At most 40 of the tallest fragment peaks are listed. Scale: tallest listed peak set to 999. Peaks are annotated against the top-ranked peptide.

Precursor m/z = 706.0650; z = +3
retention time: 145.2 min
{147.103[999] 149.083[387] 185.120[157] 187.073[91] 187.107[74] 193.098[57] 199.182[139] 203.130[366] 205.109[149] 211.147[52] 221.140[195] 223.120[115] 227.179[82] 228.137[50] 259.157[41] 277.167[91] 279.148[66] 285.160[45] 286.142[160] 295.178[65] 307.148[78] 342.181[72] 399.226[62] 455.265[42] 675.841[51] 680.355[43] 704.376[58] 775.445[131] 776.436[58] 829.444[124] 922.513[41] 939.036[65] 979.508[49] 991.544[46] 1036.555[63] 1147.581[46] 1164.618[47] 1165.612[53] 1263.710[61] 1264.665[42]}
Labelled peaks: 187.073: b2; 286.142: b3; 399.226: b4; 775.445: y7; 922.513: y8; 1036.555: y9; 1147.581: y10-NH3; 1164.618: y10; 1165.612: y10 M+1
Interpretation: DAVLLNNIVQNFGMLDLVK
Probability: 0.90
Modifications: none; Elemental formula: C95H158N24O28S; Calculated monoisotopic mass: 2115.1398 Da; Neutral mass: 2115.173 Da; Residues the ladder does not order: D1-A2, L5-V9, G13-K19

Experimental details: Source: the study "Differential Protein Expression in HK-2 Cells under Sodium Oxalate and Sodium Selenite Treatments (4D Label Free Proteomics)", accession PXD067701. The sample comes from Homo sapiens. Sample details: strain: HK-2; material: cells. Cleavage enzyme: trypsin. MS2 spectra: HCD, acquired on Q Exactive.